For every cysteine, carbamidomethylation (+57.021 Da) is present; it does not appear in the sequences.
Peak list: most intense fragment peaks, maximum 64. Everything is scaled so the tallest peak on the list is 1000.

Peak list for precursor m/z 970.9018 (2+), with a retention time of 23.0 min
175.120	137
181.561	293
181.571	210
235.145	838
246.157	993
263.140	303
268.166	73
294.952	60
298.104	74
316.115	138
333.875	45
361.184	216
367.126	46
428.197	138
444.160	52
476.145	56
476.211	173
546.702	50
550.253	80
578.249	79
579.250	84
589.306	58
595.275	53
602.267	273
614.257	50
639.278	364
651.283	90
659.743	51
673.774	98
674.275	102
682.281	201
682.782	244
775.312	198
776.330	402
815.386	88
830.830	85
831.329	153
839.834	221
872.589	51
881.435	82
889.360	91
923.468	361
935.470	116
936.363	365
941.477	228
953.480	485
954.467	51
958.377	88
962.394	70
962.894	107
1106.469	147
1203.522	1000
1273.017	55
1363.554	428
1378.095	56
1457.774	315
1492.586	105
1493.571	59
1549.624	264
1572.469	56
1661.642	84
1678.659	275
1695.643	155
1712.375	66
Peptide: YVEGECPK[+42.0106]CHYDDAR
Confidence: 0.99
Modifications: acetylation on K8 | Molecular formula: C81H117N23O29S2 | Share of listed intensity explained: 73% | Protein match: Methionine--tRNA ligase, cytoplasmic (MES1, P00958) | Protein positions: 332-346 | Species: Saccharomyces cerevisiae | Order not shown by the fragments: none
Peak annotations: 1203.522 (y9), 246.157 (y2), 235.145 (a2), 1363.554 (y10), 776.330 (y6), 936.363 (y7), 639.278 (y5), 263.140 (b2), 1678.659 (y13), 602.267 (y9^2), 1549.624 (y12), 682.782 (y10^2 isotope), 839.834 (y13^2), 361.184 (y3), 682.281 (y10^2), 775.312 (y12^2), 476.211 (y4), 1695.643 (b13), 831.329 (y13-17^2), 1106.469 (y8), 428.197 (internal-CPK[+42.0106]), 316.115 (internal-EGE), 175.120 (y1), 962.894 (prec-17^2 isotope), 1492.586 (y11), 674.275 (y10-17^2 isotope), 673.774 (y10-17^2), 889.360 (y14^2), 830.830 (y13-18^2), 1661.642 (y13-17), 550.253 (a5), 578.249 (b5), 298.104 (internal-EGE-18), 268.166 (internal-PK[+42.0106]), 962.394 (prec-17^2), 476.145 (internal-EGEC)

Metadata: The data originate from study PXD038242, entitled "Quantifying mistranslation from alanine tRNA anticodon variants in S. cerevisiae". Biological source: Saccharomyces cerevisiae. Experimental condition: material: cells; medium: medium lacking leucine and uracil. The digesting enzyme was trypsin. The measurements used Orbitrap Eclipse as the mass spectrometer and HCD for fragmentation.